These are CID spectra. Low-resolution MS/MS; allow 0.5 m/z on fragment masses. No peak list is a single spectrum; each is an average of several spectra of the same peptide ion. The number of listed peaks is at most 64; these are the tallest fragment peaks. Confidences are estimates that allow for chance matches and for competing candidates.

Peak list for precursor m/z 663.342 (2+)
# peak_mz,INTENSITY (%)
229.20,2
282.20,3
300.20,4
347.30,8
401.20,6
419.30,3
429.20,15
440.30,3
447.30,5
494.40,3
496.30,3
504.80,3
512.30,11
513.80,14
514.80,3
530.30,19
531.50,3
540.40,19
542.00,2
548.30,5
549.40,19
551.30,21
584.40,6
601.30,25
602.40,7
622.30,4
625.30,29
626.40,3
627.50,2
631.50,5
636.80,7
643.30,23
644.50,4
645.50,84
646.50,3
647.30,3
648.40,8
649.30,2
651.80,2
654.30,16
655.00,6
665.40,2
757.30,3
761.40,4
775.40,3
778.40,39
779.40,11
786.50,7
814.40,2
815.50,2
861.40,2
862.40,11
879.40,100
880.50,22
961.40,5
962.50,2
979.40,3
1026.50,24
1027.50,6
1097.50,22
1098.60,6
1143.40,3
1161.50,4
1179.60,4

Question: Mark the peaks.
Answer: y3 (347.30) | y5 (551.30) | y6 (665.40) | y7 (778.40) | y8 (879.40) | y8^2 (440.30) | y9 (1026.50) | y9^2 (513.80) | y10 (1097.50) | y10^2 (549.40) | b2 (229.20) | b3 (300.20) | b4 (447.30) | b5 (548.30) | b7 (775.40) | b9 (979.40) | y7-17 (761.40) | y8-18 (861.40) | y8-17 (862.40) | y10-18^2 (540.40) | b3-18 (282.20) | b4-18 (429.20) | b5-18 (530.30) | b6-18 (643.30) | b7-18 (757.30) | b8-18 (814.40) | b9-18 (961.40) | b11-18 (1161.50) | a4 (419.30) | p-18^2 (654.30) | y7+i (779.40) | y8+i (880.50) | y9+i (1027.50) | y10+i (1098.60)

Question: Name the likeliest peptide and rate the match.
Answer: EVAFTINGM(ox)SLK
ID confidence: 0.99